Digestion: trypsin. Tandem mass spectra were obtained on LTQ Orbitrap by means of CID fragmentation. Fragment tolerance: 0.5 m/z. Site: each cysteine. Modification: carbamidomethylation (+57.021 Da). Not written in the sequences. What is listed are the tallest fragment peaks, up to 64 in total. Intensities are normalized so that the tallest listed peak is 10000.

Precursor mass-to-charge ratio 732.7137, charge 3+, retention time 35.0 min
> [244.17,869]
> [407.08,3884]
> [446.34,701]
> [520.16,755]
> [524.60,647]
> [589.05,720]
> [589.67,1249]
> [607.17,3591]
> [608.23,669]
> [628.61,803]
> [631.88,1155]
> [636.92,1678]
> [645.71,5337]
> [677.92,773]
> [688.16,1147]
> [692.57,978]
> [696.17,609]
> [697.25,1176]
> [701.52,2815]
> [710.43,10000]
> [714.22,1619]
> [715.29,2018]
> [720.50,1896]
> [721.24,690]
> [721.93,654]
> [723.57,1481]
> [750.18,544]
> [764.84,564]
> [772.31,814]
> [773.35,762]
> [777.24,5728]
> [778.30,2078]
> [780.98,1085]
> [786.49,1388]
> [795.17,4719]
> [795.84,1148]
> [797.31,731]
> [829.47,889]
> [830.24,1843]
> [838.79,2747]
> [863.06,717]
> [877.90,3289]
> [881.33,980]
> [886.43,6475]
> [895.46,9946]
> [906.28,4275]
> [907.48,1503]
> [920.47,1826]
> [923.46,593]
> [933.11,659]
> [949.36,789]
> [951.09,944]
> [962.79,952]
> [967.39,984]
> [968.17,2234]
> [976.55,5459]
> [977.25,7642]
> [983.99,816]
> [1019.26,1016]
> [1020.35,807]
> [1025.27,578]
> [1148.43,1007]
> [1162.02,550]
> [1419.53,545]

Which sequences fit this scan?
{"GLKQNDTYQEIEGISIYPK": "very high"}

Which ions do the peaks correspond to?
244.17 (y2+); 407.08 (y3+); 520.16 (y4+); 607.17 (y5+); 777.24 (y7+); 906.28 (y8+); 1019.26 (y9+); 1148.43 (y10+); 949.36 (y16++); 920.47 (b8+); 524.60 (b9++); 589.67 (b10++); 645.71 (b11++); 1419.53 (b12+); 710.43 (b12++); 795.17 (b14++); 838.79 (b15++); 895.46 (b16++); 977.25 (b17++); 1025.27 (b18++); 636.92 (b11-H2O++); 786.49 (b14-H2O++); 886.43 (b16-H2O++); 720.50 (y12++ or y6+); 830.24 (b15-NH3++ or b15-H2O++); 608.23 (y5+ M+1); 778.30 (y7+ M+1); 907.48 (y8+ M+1); 1020.35 (y9+ M+1)

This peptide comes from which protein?
Glycosyl transferase-like sugar-binding protein (C8U37_102140, A0A2T5IQC9), residues 162 to 180.

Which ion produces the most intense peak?
m/z 710.43, ion b12++, the first 12 residues (GLKQNDTYQEIE), charge 2+.

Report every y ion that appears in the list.
y2, y3, y4, y5, y7, y8, y9, y10 and y16.

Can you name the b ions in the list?
b8, b9, b10, b11, b12, b14, b15, b16, b17 and b18.